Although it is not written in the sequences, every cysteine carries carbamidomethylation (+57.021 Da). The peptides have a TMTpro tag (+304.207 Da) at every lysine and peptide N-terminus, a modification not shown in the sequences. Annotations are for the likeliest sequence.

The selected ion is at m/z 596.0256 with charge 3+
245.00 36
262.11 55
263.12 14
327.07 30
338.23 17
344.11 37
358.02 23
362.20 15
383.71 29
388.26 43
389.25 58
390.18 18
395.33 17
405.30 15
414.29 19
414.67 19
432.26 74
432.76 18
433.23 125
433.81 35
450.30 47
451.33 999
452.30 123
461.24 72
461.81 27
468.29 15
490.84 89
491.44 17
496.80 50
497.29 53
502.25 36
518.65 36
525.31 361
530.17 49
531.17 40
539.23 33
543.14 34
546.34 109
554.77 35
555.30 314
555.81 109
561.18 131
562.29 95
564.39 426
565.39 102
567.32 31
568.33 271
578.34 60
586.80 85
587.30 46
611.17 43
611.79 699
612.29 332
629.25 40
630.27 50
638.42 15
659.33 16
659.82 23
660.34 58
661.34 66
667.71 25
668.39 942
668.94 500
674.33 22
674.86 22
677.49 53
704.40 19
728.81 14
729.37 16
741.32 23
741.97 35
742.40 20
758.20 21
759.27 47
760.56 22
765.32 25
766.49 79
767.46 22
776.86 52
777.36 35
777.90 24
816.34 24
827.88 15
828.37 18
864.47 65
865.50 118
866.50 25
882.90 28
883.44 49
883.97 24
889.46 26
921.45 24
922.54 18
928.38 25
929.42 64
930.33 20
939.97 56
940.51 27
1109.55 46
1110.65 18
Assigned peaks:
mz,ion
433.23,b5²⁺ or y1-H2O
451.33,y1
452.30,y1 iso1
490.84,b6²⁺
546.34,y2-H2O or b7-H2O²⁺
555.30,b7²⁺
564.39,y2
565.39,y2 iso1
567.32,b2
611.79,b8²⁺
668.39,b9²⁺
677.49,y3
766.49,b4
767.46,b4 iso1
865.50,b5
866.50,b5 iso1
921.45,y5
922.54,y5 iso1
1109.55,b7
1110.65,b7 iso1
Ranking:
- YVAQVDELLK | 0.99
Chemical formula: C70[13C]14H138N14[15N]4O23
Monoisotopic mass: 1785.0533 Da
Error: +0.9 ppm
Matched intensity: 50%
Bond coverage: 7 of 9
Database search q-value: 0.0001
From protein: Ribosome-recycling factor (frr, A0A291QH91)
Neutral mass: 1785.055 Da

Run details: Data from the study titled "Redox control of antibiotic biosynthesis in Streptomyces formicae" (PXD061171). The sample derives from Streptomyces formicae. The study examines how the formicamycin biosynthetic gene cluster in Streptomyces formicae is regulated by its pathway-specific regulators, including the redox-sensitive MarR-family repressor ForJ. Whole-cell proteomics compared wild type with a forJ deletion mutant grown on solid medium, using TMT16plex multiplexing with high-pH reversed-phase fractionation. Recorded for this sample: material: whole-cell biomass; medium: SFM agar; time: 5 days growth. Protease used: trypsin. Data were collected with CID fragmentation on Orbitrap Eclipse. Low-resolution MS/MS; allow 0.5 m/z on fragment masses.